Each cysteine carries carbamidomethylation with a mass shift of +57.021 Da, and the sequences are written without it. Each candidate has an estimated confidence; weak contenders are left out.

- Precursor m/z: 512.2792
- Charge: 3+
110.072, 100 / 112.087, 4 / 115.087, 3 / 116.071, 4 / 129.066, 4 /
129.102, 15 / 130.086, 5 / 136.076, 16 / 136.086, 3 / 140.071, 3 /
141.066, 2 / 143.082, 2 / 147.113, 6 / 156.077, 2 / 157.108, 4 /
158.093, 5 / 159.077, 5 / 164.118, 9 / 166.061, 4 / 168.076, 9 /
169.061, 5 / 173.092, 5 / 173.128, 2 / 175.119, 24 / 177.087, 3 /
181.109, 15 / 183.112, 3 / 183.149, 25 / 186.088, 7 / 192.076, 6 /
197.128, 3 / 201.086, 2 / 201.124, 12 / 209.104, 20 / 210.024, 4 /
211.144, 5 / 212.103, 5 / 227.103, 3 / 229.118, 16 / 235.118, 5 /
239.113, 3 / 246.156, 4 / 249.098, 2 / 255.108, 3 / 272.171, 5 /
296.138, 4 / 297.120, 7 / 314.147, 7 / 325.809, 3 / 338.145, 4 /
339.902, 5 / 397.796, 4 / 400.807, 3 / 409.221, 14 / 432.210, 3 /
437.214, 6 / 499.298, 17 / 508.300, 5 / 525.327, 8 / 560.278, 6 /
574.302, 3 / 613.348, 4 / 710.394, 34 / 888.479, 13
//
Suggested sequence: VEAHPIPEHPRPR, 99%
Mods: none | Calculated monoisotopic mass: 1533.8164 Da | Precursor mass error: -0.4 ppm | Share of listed intensity explained: 41% | Cleavages seen: 6 of 12 | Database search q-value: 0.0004 | Protein's organism: Synechococcus elongatus | Neutral mass: 1533.816 Da | Residues whose order the peaks leave open: V1-E2, A3-H4, P5-I6, P7-H9, P10-R11
Annotated peaks:
110.072: immonium H
112.087: immonium R-NH3
157.108: y1-H2O+
158.093: y1-NH3+
175.119: y1+
201.124: a2+
229.118: b2+
272.171: y2+
338.145: int EAH
409.221: a4+
437.214: b4+
508.300: y4-NH3+
525.327: y4+
574.302: int PIPEH
888.479: y7+

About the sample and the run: The sample was sourced from Synechococcus elongatus PCC 7942 = FACHB-805. Sample details: strain: PCC 7942; material: cells; genotype: sucrose export strain (CscB-SPS); extract: streptavidin-enriched biotinylated proteins; comparison: CikB-APEX2 bait versus parent strain without fusion. Proteins were digested with trypsin. The mass spectrometer was Q Exactive. Peaks come from MaxQuant's processed lists, in which most multiply charged fragments are given as 1+.